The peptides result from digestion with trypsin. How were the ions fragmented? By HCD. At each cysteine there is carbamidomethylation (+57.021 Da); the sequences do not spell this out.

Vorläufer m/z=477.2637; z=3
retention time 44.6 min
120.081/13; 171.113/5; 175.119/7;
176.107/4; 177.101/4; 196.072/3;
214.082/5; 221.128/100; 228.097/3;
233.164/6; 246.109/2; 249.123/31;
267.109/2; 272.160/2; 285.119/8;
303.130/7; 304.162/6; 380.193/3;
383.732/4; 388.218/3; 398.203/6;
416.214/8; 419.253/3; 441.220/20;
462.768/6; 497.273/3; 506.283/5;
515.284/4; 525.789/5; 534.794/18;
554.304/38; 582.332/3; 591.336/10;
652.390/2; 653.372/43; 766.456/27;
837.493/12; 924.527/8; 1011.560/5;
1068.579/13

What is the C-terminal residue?
R (arginine).

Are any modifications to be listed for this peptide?
Yes. To be listed: deamidation on Q12.

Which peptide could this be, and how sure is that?
TFIGSSALVIHQ(+0.98)R (99%)

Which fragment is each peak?
- 175.119: y1+
- 304.162: y2+
- 441.220: y3+
- 554.304: y4+
- 653.372: y5+
- 766.456: y6+
- 383.732: y6++
- 837.493: y7+
- 419.253: y7++
- 924.527: y8+
- 462.768: y8++
- 1011.560: y9+
- 506.283: y9++
- 1068.579: y10+
- 534.794: y10++
- 591.336: y11++
- 249.123: b2+
- 497.273: y9-H2O++
- 525.789: y10-H2O++
- 582.332: y11-H2O++
- 221.128: a2+
- 171.113: internal IG
- 228.097: internal SSA-H2O
- 246.109: internal SSA
- 267.109: internal HQ(+0.98)
- 272.160: internal SAL
- 303.130: internal GSSA
- 380.193: internal IHQ(+0.98)
- 120.081: Imm-F

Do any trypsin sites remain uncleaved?
No site was missed.